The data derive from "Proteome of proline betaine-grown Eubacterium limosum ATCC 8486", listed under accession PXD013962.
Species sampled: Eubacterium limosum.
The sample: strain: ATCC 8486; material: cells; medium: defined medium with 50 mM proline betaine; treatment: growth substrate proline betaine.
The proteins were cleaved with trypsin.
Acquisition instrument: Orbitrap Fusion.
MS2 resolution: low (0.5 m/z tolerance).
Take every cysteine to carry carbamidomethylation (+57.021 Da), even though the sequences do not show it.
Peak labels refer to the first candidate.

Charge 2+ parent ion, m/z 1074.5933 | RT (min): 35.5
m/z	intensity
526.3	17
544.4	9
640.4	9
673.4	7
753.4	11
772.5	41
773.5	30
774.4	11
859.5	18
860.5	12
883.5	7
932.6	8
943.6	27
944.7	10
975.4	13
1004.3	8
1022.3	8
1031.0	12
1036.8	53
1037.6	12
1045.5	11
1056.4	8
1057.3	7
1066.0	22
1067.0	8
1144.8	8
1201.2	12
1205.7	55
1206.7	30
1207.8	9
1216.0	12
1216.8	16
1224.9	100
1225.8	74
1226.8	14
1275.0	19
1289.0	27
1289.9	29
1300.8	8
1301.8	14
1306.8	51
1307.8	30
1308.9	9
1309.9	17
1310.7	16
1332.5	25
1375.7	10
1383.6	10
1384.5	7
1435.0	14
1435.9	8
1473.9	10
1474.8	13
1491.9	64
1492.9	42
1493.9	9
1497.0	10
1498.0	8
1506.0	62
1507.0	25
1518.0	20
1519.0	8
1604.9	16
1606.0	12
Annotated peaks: 1491.9 (y13); 1205.7 (y10); 1306.8 (y11); 1492.9 (y13 isotope); 1307.8 (y11 isotope); 1206.7 (y10 isotope); 943.6 (b9); 1066.0 (precursor-H2O++); 859.5 (y15++); 526.3 (b5-H2O); 1604.9 (y14); 1435.0 (y12); 1474.8 (y13-NH3); 1606.0 (y14 isotope); 753.4 (y6); 944.7 (b9 isotope); 1473.9 (y13-H2O); 640.4 (y5); 544.4 (b5); 1435.9 (y12 isotope); 1022.3 (y18-H2O++)
Top hit: SLTELIGKTPLLELSNYEK (0.99)
Calculated mass: 2147.1726 Da | Precursor error: -0.2 ppm | Intensity explained: 37% | Cleavages seen: 8 of 18 | Neutral mass: 2147.172 Da